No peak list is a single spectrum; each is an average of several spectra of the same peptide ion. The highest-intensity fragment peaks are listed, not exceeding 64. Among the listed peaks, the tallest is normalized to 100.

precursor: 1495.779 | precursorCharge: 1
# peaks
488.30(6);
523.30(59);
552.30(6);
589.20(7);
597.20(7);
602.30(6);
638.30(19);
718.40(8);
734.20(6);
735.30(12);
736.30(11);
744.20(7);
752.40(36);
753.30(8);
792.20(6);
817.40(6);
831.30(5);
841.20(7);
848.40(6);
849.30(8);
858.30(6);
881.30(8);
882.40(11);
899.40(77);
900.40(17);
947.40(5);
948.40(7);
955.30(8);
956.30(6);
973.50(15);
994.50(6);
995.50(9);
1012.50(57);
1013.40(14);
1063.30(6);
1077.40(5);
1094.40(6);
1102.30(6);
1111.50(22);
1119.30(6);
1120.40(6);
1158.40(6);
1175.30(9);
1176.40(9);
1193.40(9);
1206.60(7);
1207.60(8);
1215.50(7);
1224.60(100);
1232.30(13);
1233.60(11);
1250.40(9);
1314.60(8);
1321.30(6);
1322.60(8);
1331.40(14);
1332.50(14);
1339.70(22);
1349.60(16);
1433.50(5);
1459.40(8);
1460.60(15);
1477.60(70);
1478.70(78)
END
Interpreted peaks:
ion	m/z
y5	523.30
y6 +D	638.30
y7 +N	752.40
y8 +F	899.40
y10 +VI	1111.50
y11 +I	1224.60
y12 +D	1339.70
b9	973.50
b13	1349.60
y7-NH3	735.30
y8-NH3	882.40
y9-NH3	995.50
y9 or b10-H2O	1012.50
precursor-NH3	1478.70
y7 isotope	753.30
y8 isotope	900.40
Peptide call: VGDIVIFNDGYGVK
ID confidence: 99%
Modifications: none; Monoisotopic mass: 1494.7718 Da; Share of listed intensity explained: 56%; Bonds covered: 8 of 13; Organism: Escherichia coli; Residues whose order the peaks leave open: V1-G2, V5-I6, G10-V13

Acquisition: Species of origin: Escherichia coli. Ions fragmented via CID. MS2 resolution: low (0.5 m/z tolerance).